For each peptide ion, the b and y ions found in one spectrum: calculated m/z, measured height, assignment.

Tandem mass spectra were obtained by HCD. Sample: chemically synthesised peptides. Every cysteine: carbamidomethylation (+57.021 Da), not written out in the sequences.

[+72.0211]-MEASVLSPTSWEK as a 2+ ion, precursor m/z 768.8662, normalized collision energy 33
    834.399 Th, 100 y7
    947.483 Th, 83 y8
    1133.584 Th, 72 y10
    747.367 Th, 61 y6
    147.113 Th, 39 y1
    1046.552 Th, 38 y9
    1333.663 Th, 21 y12
    1204.621 Th, 17 y11
    462.235 Th, 16 y3

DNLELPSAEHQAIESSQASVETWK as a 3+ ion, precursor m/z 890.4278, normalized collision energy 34
    230.077 Th, 100 b2
    343.161 Th, 43 b3
    1042.998 Th, 34 y19(2+)
    472.204 Th, 26 b4
    434.240 Th, 21 y3
    1251.585 Th, 20 y11
    147.113 Th, 17 y1
    333.192 Th, 16 y2
    1099.540 Th, 15 y20(2+)
    563.282 Th, 15 y4
    1122.543 Th, 15 y10
    820.420 Th, 15 y7
    948.479 Th, 14 y8
    1435.706 Th, 14 y13
    749.383 Th, 13 y6
    1364.669 Th, 12 y12
    1277.625 Th, 9 y23(2+)
    1563.765 Th, 9 y14
    1700.824 Th, 6 y15
    1418.691 Th, 6 b13
    1547.734 Th, 6 b14
    1035.510 Th, 6 y9
    850.916 Th, 6 y15(2+)
    662.351 Th, 5 y5
    585.288 Th, 4 b5

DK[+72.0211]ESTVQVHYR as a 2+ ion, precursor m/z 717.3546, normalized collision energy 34
    989.516 Th, 100 y8
    1118.559 Th, 97 y9
    316.150 Th, 59 b2
    702.368 Th, 54 y5
    475.241 Th, 46 y3
    445.193 Th, 45 b3
    175.119 Th, 43 y1
    801.437 Th, 38 y6
    902.484 Th, 37 y7
    338.182 Th, 26 y2
    574.310 Th, 23 y4
    532.225 Th, 3 b4
    495.262 Th, 3 y8(2+)
    559.783 Th, 3 y9(2+)
    659.841 Th, 2 y10(2+)
    451.746 Th, 2 y7(2+)
    1096.527 Th, 2 b9
    633.273 Th, 2 b5